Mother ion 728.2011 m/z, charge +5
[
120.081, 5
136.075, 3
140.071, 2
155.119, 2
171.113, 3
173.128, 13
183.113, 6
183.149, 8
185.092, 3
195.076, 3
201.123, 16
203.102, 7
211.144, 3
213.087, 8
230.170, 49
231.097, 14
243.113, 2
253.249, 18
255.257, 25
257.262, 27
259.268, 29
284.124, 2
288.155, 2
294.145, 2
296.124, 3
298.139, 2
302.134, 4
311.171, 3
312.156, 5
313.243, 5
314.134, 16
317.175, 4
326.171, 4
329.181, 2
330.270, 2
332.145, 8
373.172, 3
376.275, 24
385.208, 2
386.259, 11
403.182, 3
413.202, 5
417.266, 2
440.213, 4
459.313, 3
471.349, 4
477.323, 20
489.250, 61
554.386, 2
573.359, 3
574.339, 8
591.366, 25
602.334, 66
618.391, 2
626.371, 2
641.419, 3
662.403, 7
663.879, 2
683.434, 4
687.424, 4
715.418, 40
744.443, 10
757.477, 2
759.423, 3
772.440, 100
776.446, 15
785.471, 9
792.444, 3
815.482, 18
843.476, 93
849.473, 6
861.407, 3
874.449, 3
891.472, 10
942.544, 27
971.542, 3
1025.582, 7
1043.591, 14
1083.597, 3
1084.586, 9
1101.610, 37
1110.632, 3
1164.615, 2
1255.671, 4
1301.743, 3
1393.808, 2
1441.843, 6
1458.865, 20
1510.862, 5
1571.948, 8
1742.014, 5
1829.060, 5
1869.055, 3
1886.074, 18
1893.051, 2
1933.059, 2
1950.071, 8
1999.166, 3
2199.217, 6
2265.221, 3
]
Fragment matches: 376.275 y1; 477.323 y2; 591.366 y3; 662.403 y4; 776.446 y5; 891.472 y6; 1101.610 y8; 1458.865 y9; 1571.948 y10; 1893.051 y13; 1950.071 y14; 2265.221 y17; 489.250 b3; 602.334 b4; 715.418 b5; 772.440 b6; 843.476 b7; 942.544 b8; 1043.591 b9; 459.313 y2-H2O; 573.359 y3-H2O; 574.339 y3-NH3; 759.423 y5-NH3; 874.449 y6-NH3; 1083.597 y8-H2O; 1084.586 y8-NH3; 1441.843 y9-NH3; 1742.014 y12-CH4SO; 1829.060 y13-CH4SO; 1886.074 y14-CH4SO; 1933.059 y14-NH3; 1999.166 y15-CH4SO; 1025.582 b9-H2O; 1255.671 b11-H2O; 687.424 a5; 744.443 a6; 815.482 a7; 171.113 internal LG; 173.128 internal VT-CO; 183.113 internal VT-H2O; 183.149 internal PI-CO; 201.123 internal VT; 203.102 internal TE-CO; 211.144 internal PI; 213.087 internal TE-H2O; 231.097 internal TE; 284.124 internal VSD-H2O; 288.155 internal TVS; 302.134 internal VSD; 314.134 internal TET-H2O; 326.171 internal PID; 329.181 internal GAVT; 332.145 internal TET; 373.172 internal SDIG; 403.182 internal TVSD; 440.213 internal PIDN; 471.349 internal IK[+229.1629]; 230.170 cleaved tag
Potential peptides:
1. [+229.1629]-GSDILGAVTETVSDIGSSM[+15.9949]IK[+229.1629]PIDNANTK[+229.1629]: near certain, 99%
Formula: C147[13C]12H269N36[15N]3O54S | Mass error: +4.3 ppm | Matched intensity: 79% | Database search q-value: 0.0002 | Observed mass: 3635.969 Da

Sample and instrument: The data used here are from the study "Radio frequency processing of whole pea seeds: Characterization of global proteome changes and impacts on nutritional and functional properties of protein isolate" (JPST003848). The sample comes from Lathyrus oleraceus subsp. oleraceus. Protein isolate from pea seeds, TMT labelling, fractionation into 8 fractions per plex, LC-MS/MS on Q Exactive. Sample conditions: material: seed protein isolate. The proteins had been digested by trypsin. For these measurements the instrument was Q Exactive.